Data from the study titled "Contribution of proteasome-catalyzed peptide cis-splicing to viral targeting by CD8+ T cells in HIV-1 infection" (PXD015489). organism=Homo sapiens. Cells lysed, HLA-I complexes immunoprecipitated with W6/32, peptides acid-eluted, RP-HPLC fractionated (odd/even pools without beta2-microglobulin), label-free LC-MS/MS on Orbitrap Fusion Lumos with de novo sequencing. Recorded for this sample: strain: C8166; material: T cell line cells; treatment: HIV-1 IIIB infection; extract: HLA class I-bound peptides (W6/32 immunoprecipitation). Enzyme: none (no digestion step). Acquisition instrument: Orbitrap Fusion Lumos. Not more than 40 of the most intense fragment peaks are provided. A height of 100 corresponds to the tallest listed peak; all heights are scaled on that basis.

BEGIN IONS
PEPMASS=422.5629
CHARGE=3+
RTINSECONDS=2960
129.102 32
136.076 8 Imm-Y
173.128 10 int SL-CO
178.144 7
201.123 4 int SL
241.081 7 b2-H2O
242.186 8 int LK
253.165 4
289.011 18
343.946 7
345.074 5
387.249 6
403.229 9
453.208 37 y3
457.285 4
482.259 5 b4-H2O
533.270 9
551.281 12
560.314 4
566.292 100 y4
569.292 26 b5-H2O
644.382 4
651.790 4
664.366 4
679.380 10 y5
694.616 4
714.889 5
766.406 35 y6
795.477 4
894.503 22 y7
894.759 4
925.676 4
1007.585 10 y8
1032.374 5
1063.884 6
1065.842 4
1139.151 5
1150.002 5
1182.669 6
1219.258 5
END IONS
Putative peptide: EELKSLLRDY
Assignment confidence: firm, 99%
Mods: none | Chemical formula: C56H92N14O19 | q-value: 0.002 | Source protein: GRIP and coiled-coil domain-containing protein 2 (GCC2, Q8IWJ2) | Protein's organism: Homo sapiens | Residues whose order the peaks leave open: R8-Y10